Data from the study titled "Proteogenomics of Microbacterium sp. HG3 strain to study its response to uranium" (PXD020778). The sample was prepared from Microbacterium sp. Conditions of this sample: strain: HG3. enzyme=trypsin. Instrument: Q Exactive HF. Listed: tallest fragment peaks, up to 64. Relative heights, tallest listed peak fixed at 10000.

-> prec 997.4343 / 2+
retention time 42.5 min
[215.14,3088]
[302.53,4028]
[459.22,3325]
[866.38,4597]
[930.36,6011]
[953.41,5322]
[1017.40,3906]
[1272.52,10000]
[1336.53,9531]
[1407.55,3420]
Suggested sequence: LTGSDLAGFDSPGSDDHM(ox)R
Probability correct: 90%
Modifications: oxidation on M18 | Elemental formula: C81H124N24O33S | Calculated mass: 1992.8483 Da | Precursor mass error: +2.9 ppm | Share of listed intensity explained: 84% | Bond coverage: 6 of 18 | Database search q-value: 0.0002 | Neutral mass: 1992.854 Da
Interpreted peaks:
| m/z | ion |
|---|---|
| 215.14 | b2 |
| 459.22 | y3 |
| 930.36 | y8 |
| 953.41 | y9-CH4SO |
| 1017.40 | y9 |
| 1272.52 | y12-CH4SO |
| 1336.53 | y12 |
| 1407.55 | y13 |